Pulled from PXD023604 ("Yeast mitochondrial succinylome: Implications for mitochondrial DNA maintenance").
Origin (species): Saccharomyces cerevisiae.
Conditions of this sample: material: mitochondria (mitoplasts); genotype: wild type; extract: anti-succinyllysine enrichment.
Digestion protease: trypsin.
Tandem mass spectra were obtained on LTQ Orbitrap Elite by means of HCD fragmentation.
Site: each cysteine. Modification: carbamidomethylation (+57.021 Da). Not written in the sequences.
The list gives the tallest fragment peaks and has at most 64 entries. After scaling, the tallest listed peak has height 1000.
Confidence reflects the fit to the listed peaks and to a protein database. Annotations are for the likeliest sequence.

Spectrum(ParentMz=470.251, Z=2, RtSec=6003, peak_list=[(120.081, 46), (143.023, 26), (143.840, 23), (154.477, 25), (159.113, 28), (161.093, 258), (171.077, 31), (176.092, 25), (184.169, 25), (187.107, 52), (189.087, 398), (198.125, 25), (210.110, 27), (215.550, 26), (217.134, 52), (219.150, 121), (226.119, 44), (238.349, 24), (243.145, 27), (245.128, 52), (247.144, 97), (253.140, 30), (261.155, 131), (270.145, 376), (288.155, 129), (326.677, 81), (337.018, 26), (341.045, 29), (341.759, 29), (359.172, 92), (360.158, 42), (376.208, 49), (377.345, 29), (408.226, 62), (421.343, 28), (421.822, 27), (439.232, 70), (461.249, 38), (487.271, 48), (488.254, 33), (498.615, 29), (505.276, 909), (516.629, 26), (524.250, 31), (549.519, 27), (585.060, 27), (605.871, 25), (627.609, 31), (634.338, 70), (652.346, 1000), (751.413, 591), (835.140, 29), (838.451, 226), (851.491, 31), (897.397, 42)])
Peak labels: 120.081 (immonium F), 159.113 (internal-SV-CO), 161.093 (a2), 171.077 (b2-H2O), 187.107 (internal-SV), 189.087 (b2), 243.145 (y2-H2O), 261.155 (y2), 270.145 (b3-H2O), 288.155 (b3), 326.677 (y5++), 376.208 (y6++), 408.226 (y3), 461.249 (parent-H2O++), 652.346 (y5), 751.413 (y6), 838.451 (y7)
Putative peptide: TSVMIFNK (fairly confident, 95%)
Elemental formula: C42H70N10O12S
Cleavages seen: 5 of 7
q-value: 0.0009
Source protein: Sister chromatid cohesion protein PDS5 (PDS5, Q04264)
Protein positions: 377-384
Species: Saccharomyces cerevisiae
Residues the ladder does not order: M4-I5, N7-K8